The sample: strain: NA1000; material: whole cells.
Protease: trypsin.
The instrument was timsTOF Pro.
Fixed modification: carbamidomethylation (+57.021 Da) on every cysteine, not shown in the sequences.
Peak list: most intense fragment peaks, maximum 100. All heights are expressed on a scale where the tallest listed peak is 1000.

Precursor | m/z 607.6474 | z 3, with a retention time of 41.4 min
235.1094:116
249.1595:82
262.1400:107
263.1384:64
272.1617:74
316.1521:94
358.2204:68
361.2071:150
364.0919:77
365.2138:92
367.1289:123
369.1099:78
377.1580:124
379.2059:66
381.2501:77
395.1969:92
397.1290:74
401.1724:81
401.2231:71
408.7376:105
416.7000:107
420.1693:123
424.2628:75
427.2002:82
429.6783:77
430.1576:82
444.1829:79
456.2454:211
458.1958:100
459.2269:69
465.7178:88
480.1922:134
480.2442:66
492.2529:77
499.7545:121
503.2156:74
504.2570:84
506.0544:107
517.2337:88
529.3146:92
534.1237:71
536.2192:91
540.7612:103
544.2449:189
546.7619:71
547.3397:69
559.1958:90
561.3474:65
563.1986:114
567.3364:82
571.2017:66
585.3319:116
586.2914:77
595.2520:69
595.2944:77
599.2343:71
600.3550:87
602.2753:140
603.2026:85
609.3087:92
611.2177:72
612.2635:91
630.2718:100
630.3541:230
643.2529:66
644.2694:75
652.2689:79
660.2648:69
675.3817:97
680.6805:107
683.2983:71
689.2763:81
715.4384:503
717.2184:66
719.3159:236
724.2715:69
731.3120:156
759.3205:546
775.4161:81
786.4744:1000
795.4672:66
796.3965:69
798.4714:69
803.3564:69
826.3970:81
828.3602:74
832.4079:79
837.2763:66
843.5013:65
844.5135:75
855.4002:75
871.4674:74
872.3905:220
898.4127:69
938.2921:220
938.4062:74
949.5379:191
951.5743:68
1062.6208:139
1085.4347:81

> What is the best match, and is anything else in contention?
VTDADGAELYALQIVDK
Match confidence: 0.99

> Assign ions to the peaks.
* 786.4744 = y7
* 759.3205 = b8
* 715.4384 = y6
* 872.3905 = b9
* 456.2454 = int(QIVD)
* 949.5379 = y8
* 361.2071 = y3
* 602.2753 = a7
* 1062.6208 = y9
* 585.3319 = y5-NH3
* 262.1400 = y2
* 630.2718 = b7
* 316.1521 = b3
* 612.2635 = b7-H2O
* 358.2204 = y6^2